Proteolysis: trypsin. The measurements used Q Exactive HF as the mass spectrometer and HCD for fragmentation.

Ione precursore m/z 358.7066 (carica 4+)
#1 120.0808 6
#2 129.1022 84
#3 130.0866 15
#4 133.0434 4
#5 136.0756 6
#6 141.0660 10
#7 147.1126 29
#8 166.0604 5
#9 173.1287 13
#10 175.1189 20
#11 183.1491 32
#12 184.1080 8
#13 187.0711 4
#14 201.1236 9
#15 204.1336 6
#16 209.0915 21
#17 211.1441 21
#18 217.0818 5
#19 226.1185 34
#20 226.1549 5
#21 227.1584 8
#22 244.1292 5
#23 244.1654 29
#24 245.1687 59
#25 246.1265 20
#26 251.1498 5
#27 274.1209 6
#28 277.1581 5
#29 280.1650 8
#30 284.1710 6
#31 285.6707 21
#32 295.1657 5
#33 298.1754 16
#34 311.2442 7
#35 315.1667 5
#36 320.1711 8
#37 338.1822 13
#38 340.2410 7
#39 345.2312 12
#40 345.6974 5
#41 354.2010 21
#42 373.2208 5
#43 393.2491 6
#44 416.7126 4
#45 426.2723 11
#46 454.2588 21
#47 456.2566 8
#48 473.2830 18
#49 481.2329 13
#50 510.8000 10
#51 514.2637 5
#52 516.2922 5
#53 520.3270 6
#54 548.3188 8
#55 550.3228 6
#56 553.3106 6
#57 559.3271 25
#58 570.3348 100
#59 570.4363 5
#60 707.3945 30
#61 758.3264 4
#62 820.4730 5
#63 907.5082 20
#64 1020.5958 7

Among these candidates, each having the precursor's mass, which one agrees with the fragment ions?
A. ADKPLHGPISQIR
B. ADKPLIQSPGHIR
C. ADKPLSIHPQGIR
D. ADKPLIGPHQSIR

ADKPLSIHPQGIR, option C. For the b and y ions, the match counts are 9 for A, 9 for B, 15 for C and 9 for D.

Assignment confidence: firm
Peak annotations: y1 = 175.1189; b2 = 187.0711; y5-17^2 = 277.1581; y10^4 = 280.1650; y5^2 = 285.6707; int(PLS) = 298.1754; b3 = 315.1667; int(SIH-18) = 320.1711; int(SIH) = 338.1822; y6^2 = 354.2010; y10^3 = 373.2208; int(KPLS) = 426.2723; y8^2 = 454.2588; y4-17 = 456.2566; y4 = 473.2830; y9^2 = 510.8000; int(PLSIH) = 548.3188; y10-18^2 = 550.3228; y5-17 = 553.3106; y10^2 = 559.3271; y5 = 570.3348; y6 = 707.3945; y7 = 820.4730; y8 = 907.5082; y9 = 1020.5958